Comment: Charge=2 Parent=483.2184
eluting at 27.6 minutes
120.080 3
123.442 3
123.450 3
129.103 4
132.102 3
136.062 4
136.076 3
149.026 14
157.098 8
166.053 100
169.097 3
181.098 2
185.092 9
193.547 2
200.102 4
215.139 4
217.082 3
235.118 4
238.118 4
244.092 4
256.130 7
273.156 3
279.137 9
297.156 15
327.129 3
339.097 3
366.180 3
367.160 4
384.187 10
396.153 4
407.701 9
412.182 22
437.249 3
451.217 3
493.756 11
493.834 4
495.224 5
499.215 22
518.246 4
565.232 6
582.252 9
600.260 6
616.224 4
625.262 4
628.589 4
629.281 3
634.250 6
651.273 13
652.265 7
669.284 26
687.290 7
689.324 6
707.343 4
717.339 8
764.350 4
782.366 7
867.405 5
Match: SPAQDTSIM[+15.9949]
Reliability: 99%
Chemical formula: C38H64N10O17S
Calculated monoisotopic mass: 964.4172 Da
Cleavages seen: 7 of 8
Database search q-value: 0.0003
Stretches of unproven order: S1-P2
Peaks accounted for:
157.098  a_2
166.053  y_1
169.097  int. PA
185.092  b_2
200.102  int. AQ
215.139  y_2-64
217.082  int. DT
238.118  b_3-18
244.092  int. QD
256.130  b_3
279.137  y_2
297.156  int. PAQ
366.180  b_4-18
367.160  b_4-17
384.187  b_4
412.182  int. PAQD
451.217  prec-64^2+
499.215  b_5
518.246  y_5-64
600.260  b_6
669.284  b_7-18
687.290  b_7
717.339  y_7-64
782.366  b_8-18

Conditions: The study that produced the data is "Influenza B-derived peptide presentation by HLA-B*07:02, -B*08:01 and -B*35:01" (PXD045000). Source species: Homo sapiens. Experimental condition: strain: C1R.B*35:01; material: B-lymphoblastoid cells; genotype: transfected with HLA-B*35:01; treatment: uninfected; extract: HLA class I peptides immunopurified with W6/32 antibody; fraction: pool 1. The experiment did not involve protease digestion of the sample. Spectrometer: Q Exactive.